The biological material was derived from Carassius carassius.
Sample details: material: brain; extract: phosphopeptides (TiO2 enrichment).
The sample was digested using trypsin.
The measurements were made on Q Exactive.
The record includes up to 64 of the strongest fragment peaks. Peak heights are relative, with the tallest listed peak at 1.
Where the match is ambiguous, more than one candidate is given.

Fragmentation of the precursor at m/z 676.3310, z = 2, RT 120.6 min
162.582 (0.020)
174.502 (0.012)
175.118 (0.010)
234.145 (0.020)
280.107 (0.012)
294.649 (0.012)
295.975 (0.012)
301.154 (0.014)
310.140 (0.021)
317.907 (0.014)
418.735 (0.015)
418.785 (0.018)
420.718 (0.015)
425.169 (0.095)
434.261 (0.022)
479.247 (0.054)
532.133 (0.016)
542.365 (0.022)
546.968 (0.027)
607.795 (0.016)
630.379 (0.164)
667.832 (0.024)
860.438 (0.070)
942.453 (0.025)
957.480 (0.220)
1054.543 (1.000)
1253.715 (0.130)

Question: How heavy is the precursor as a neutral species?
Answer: 1350.647 Da, the result of (m/z minus 1.00728) times 2.

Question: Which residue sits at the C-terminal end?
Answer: Residue: lysine (K).

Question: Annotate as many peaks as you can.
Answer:
m/z 234.145: y2 +SK
m/z 434.261: y4 +SL
m/z 630.379: y6 +PV
m/z 860.438: y8 +DD
m/z 957.480: y9 +P
m/z 479.247: y9^2
m/z 1054.543: y10 +P
m/z 280.107: b2-H2O
m/z 310.140: PPD internal
m/z 425.169: PPDD internal

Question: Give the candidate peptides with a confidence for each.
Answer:
1. (pyro)-QWPPDDPVSLSK (99%)

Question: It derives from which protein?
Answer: Rho GTPase-activating protein 1-like (LOC113051460, A0A6P6KFY1, Carassius auratus), residues 33 to 44.

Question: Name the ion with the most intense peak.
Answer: m/z 1054.543 is y10: the last 10 residues (PPDDPVSLSK), charge 1+.

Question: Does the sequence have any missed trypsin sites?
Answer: Count: 0.

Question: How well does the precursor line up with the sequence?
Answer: That is an error of +1.4 ppm, since the calculated m/z is 676.3301.